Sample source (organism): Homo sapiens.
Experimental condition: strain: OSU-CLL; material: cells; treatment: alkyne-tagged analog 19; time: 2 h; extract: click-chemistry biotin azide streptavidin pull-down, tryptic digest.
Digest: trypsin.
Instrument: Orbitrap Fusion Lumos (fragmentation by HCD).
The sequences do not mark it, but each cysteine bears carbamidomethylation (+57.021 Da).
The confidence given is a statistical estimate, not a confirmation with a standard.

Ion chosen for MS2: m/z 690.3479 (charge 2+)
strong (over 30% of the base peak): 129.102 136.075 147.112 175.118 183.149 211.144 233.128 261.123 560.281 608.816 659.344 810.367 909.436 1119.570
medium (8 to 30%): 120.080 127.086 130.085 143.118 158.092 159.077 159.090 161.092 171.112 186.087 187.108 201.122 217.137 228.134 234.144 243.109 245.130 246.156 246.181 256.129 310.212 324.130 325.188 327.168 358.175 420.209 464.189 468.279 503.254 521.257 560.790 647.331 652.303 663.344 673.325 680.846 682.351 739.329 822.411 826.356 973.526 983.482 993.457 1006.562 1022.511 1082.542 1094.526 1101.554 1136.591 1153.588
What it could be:
1. YPPIVASMTADSK (confident)
PTMs: none | Elemental formula: C61H98N14O20S | Calculated monoisotopic mass: 1378.6803 Da | Mass error: +0.7 ppm | Share of listed intensity explained: 57% | From protein: Large ribosomal subunit protein mL65 (MRPS30, Q9NP92) | Organism: Homo sapiens | Measured neutral mass: 1378.681 Da
Peak labels: 147.11: y1; 234.14: y2; 420.21: y4; 521.26: y5; 652.30: y6; 739.33: y7; 810.37: y8; 909.44: y9; 1022.51: y10; 1119.57: y11; 608.82: y12 2+; 261.12: b2; 358.18: b3; 129.10: y1-H2O; 130.09: y1-NH3; 1101.55: y11-H2O; 243.11: b2-H2O; 233.13: a2; 143.12: int VA-CO; 159.08: int AS; 171.11: int VA; 183.15: int PI-CO; 211.14: int PI; 310.21: int PIV; 468.28: int PIVAS; 136.08: Y immonium